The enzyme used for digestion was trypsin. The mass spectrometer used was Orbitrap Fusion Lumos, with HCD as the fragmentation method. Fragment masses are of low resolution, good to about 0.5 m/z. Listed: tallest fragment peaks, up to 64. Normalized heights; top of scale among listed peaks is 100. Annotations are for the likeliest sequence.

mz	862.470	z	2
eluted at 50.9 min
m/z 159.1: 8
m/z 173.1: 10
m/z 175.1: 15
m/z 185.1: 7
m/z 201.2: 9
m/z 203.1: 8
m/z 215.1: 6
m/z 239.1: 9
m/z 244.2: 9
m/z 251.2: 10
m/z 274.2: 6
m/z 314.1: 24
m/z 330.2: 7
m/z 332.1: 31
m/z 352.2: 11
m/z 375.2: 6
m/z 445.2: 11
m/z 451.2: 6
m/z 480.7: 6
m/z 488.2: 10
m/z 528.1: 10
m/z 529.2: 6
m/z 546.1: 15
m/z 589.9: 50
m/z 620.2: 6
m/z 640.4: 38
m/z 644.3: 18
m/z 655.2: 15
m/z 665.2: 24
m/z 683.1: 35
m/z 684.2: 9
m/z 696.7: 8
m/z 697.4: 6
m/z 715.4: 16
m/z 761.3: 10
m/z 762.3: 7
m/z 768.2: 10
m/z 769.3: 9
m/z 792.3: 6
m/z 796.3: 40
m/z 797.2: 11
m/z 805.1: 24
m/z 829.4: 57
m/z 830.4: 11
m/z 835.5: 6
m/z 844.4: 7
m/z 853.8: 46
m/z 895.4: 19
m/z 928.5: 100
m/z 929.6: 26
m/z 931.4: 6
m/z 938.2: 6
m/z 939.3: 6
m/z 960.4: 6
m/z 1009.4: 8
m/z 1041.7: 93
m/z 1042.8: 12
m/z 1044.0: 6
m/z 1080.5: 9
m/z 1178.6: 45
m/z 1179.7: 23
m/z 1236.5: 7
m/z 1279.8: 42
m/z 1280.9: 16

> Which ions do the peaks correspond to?
y2	274.2
y3	375.2
y4	488.2
y6	644.3
y7	715.4
y8	829.4
y9	928.5
y10	1041.7
y11	1178.6
y11++	589.9
y12	1279.8
y12++	640.4
y14++	761.3
y15++	805.1
b2	203.1
b3	332.1
b4	445.2
b5	546.1
b6	683.1
b7	796.3
b8	895.4
b9	1009.4
b10	1080.5
b12	1236.5
y7-H2O	697.4
b2-H2O	185.1
b3-H2O	314.1
b5-H2O	528.1
b6-H2O	665.2
a6	655.2
a7	768.2
y1 or a2	175.1
prec-H2O++	853.8
b6 isotope	684.2
b7 isotope	797.2
y8 isotope	830.4
y9 isotope	929.6
y10 isotope	1042.8
y11 isotope	1179.7
y12 isotope	1280.9

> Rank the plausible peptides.
1) DSEITHLVNAGVLTVR | 99%

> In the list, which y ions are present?
y2, y3, y4, y6, y7, y8, y9, y10, y11, y12, y14 and y15.

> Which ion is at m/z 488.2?
The peak at m/z 488.2 is assigned to y4, which represents the last 4 residues (LTVR), charge 1+.

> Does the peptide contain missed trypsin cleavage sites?
None were missed.